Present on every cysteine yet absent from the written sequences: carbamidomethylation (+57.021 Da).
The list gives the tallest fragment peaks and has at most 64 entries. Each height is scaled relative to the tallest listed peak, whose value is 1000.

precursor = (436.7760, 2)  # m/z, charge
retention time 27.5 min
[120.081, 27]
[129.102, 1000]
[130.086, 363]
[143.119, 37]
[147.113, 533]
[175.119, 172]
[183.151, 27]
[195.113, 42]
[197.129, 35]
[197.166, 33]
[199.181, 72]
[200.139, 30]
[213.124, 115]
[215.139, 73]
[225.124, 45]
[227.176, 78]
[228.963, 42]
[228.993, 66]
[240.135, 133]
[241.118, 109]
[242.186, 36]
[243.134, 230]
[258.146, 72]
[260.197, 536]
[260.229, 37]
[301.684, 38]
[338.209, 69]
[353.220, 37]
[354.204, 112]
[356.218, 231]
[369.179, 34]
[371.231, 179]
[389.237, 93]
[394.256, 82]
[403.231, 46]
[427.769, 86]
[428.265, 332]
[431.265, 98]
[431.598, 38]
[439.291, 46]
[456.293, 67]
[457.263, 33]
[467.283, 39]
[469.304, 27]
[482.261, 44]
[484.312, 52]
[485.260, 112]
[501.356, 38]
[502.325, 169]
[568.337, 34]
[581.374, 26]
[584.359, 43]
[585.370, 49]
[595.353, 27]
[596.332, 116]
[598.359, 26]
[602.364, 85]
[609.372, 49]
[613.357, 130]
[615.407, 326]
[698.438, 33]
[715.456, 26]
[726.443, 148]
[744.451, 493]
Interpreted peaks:
- 129.102: y1-H2O
- 130.086: y1-NH3
- 147.113: y1
- 199.181: internal-LL-CO
- 215.139: internal-EL-CO
- 225.124: internal-EL-H2O
- 227.176: internal-LL
- 240.135: b2-H2O
- 241.118: b2-NH3
- 242.186: y2-H2O
- 243.134: internal-EL
- 258.146: b2
- 260.197: y2
- 338.209: internal-ELL-H2O
- 353.220: b3-H2O
- 354.204: b3-NH3
- 356.218: internal-ELL
- 371.231: b3
- 389.237: y3
- 427.769: precursor-H2O(2+)
- 428.265: precursor-NH3(2+)
- 467.283: b4-NH3
- 469.304: internal-LLEL
- 484.312: b4
- 485.260: internal-ELLE
- 502.325: y4
- 595.353: b5-H2O
- 596.332: b5-NH3
- 613.357: b5
- 615.407: y5
- 726.443: b6
- 744.451: y6
Candidates:
  KELLELK, 99%
Mods: none; Elemental formula: C40H73N9O12; Calculated monoisotopic mass: 871.5379 Da; Precursor error: -0.5 ppm; Share of listed intensity explained: 79%; Bond coverage: 6 of 6; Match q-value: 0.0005; Residues the ladder does not order: none

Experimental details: Sample conditions: organism: Metallosphaera javensis; material: whole cells; treatment: none (host monoculture). Proteins were digested with trypsin. The instrument in this experiment was Orbitrap Exploris 480; ions were fragmented by HCD.